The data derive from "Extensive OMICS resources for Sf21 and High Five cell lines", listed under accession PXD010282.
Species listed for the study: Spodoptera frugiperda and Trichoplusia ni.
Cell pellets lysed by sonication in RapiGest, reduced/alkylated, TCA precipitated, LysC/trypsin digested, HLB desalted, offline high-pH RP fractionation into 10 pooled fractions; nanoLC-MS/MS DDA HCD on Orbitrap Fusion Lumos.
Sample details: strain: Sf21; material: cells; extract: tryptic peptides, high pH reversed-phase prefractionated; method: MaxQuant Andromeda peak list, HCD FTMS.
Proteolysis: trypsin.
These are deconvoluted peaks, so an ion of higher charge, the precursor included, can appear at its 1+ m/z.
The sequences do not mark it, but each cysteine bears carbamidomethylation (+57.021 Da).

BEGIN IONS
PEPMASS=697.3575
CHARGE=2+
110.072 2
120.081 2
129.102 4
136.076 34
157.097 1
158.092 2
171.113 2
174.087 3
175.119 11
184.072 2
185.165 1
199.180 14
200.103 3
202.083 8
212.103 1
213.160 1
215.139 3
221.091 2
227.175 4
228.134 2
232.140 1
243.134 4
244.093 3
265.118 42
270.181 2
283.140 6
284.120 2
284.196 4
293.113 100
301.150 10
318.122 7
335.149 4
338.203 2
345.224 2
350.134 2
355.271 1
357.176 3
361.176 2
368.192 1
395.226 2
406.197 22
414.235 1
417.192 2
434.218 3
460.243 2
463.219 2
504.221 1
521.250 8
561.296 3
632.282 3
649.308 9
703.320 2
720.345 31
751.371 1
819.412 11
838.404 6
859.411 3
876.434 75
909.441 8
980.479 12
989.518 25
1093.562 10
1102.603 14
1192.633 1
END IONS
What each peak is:
158.092	y1-NH3
174.087	a2
175.119	y1
184.072	b2-H2O
202.083	b2
232.140	y2
283.140	b3-H2O
284.120	b3-NH3
301.150	b3
345.224	y3
414.235	b4
561.296	y5
751.371	y6
838.404	y7
909.441	y8
980.479	y9
1093.562	y10
1192.633	y11
Suggested sequence: NSVLAASW[Trp->Kynurenin]SELGR, 0.90
Modified residues: oxidation to kynurenine on W8; Explained intensity: 16%; Bond coverage: 10 of 12; Observed mass: 1392.700 Da